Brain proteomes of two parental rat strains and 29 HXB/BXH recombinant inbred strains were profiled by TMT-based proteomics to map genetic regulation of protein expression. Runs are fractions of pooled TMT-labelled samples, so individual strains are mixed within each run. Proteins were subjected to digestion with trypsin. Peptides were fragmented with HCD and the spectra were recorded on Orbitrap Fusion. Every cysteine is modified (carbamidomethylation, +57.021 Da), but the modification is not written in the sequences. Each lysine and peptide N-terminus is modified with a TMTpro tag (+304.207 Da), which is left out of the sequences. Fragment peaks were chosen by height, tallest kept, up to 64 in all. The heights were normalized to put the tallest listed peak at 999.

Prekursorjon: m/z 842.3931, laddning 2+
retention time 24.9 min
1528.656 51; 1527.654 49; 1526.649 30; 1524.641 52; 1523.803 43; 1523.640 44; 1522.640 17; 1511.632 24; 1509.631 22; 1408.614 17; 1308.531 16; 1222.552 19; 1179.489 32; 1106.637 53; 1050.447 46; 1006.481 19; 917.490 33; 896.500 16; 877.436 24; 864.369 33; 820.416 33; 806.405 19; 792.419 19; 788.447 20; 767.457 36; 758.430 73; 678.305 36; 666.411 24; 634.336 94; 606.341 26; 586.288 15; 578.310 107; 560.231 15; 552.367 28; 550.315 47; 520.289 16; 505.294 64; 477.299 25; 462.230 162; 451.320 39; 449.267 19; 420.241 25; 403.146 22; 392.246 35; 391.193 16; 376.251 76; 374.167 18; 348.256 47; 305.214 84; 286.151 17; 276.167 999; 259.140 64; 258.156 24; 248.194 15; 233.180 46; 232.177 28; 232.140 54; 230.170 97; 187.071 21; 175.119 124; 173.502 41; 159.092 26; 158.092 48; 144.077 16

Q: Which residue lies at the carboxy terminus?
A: The residue is arginine (R).

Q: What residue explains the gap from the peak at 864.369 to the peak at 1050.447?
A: The gap comes to 186.078. The residue that fits is tryptophan (W), residue mass 186.079.

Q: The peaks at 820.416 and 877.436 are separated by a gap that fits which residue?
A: Peak-to-peak difference 57.020; matches glycine (G), residue mass 57.021.

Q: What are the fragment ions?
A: 175.119 [y1] | 276.167 [y2] | 391.193 [y3] | 462.230 [y4] | 678.305 [y6] | 864.369 [y8] | 1050.447 [y9] | 1179.489 [y10] | 1308.531 [y11] | 376.251 [b1] | 505.294 [b2] | 634.336 [b3] | 820.416 [b4] | 877.436 [b5] | 1006.481 [b6] | 1222.552 [b8] | 1408.614 [b10] | 158.092 [y1-NH3] | 258.156 [y2-H2O] | 259.140 [y2-NH3] | 374.167 [y3-NH3] | 560.231 [y5-NH3] | 348.256 [a1] | 477.299 [a2] | 606.341 [a3] | 792.419 [a4] | 187.071 [int(GE)] | 403.146 [int(GETD)] | 159.092 [Imm-W] | 305.214 [whole tag]

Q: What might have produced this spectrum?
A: AEEWGETDADTR
Probability correct: 0.99
Looks chimeric with: SGEPLETNTK [z=2] - 449.267 [b2] | 451.320 [y1] | 552.367 [y2] | 578.310 [b3] | 666.411 [y3] | 767.457 [y4] | 788.447 [b5] | 896.500 [y5] | 917.490 [b6] | 1106.637 [y7]